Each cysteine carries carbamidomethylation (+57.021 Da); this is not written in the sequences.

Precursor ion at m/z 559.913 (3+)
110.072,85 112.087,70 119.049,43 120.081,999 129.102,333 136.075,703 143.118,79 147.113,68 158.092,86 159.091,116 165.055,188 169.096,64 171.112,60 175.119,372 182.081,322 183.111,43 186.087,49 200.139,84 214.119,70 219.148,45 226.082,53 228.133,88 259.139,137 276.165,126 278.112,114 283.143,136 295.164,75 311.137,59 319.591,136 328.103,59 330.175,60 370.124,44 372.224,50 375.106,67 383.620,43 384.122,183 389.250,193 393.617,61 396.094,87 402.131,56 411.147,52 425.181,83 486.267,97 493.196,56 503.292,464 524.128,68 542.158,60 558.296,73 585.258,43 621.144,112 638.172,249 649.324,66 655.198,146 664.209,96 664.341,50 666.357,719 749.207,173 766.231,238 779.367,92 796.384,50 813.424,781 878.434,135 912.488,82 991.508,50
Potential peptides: {"VNQENQVFYNLTR, carrying an iron(III) ion in place of three protons (+52.911 Da) at an undetermined site": "90%"}
Measured neutral mass: 1676.717 Da
Explained peaks:
112.087 → imm. R-NH3
120.081 → imm. F
136.075 → imm. Y
158.092 → y1-NH3
175.119 → y1
200.139 → internal QV-CO
214.119 → b2
228.133 → internal QV
259.139 → y2-NH3
276.165 → y2
278.112 → internal YN
283.143 → internal FY-CO
311.137 → internal FY
372.224 → y3-NH3
389.250 → y3
425.181 → internal FYN
486.267 → y4-NH3
503.292 → y4
524.128 → b4
621.144 → b5-NH3
638.172 → b5
649.324 → y5-NH3
666.357 → y5
749.207 → b6-NH3
766.231 → b6
813.424 → y6
912.488 → y7

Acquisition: Digestion: trypsin. Measured on Q Exactive (HCD).